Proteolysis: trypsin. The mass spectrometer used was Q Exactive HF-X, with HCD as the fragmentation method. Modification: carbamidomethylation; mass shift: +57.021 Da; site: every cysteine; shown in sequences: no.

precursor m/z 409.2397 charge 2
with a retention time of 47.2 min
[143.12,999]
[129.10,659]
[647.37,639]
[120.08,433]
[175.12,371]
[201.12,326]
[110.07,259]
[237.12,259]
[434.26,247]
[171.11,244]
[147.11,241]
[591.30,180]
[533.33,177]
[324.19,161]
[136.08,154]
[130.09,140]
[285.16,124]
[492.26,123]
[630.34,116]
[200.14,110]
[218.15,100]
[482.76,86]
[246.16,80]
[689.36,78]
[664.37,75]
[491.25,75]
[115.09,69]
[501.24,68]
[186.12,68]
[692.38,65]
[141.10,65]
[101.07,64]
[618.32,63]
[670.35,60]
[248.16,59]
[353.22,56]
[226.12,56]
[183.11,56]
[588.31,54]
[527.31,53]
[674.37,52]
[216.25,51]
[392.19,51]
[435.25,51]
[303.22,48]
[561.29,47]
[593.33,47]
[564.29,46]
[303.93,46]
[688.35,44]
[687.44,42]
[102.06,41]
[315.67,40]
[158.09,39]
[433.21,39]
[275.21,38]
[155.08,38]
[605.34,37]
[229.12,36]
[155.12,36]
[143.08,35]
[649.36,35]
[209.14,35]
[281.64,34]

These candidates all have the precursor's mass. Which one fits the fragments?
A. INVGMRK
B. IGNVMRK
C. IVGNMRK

It is B, IGNVMRK. Number of matched b and y ions: 3 for A, 8 for B and 3 for C.

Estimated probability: 90%
Peak labels: 129.10 = y1-H2O | 130.09 = y1-NH3 | 143.12 = a2 | 147.11 = y1 | 171.11 = b2 | 285.16 = b3 | 303.22 = y2 | 315.67 = y5-NH3²⁺ | 324.19 = y5²⁺ | 434.26 = y3 | 533.33 = y4 | 630.34 = y5-NH3 | 647.37 = y5